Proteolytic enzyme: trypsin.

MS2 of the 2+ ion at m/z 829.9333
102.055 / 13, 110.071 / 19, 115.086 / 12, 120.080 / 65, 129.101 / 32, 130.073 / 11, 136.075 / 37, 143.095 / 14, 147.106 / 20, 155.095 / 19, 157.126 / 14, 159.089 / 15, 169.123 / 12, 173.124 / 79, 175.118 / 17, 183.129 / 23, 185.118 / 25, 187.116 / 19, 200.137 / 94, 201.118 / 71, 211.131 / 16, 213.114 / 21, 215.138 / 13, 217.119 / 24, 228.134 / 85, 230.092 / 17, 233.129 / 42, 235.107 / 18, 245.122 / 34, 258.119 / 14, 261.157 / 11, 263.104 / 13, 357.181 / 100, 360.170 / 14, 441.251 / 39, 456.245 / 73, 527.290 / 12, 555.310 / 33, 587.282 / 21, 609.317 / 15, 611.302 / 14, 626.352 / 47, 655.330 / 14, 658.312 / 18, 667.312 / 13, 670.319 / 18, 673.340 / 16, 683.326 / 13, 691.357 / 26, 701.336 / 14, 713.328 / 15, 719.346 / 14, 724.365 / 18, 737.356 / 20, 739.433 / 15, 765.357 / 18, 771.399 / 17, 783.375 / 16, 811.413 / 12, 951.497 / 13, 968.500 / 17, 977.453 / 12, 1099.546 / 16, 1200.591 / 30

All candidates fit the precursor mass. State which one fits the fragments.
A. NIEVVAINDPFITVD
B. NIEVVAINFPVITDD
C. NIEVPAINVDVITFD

NIEVVAINDPFITVD (A).

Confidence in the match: 0.99
Assignments:
* 691.36 = y6
* 228.13 = b2
* 357.18 = b3
* 456.25 = b4
* 555.31 = b5
* 626.35 = b6
* 739.43 = b7
* 968.50 = b9
* 609.32 = b6-17
* 200.14 = a2
* 102.06 = immonium E
* 120.08 = immonium F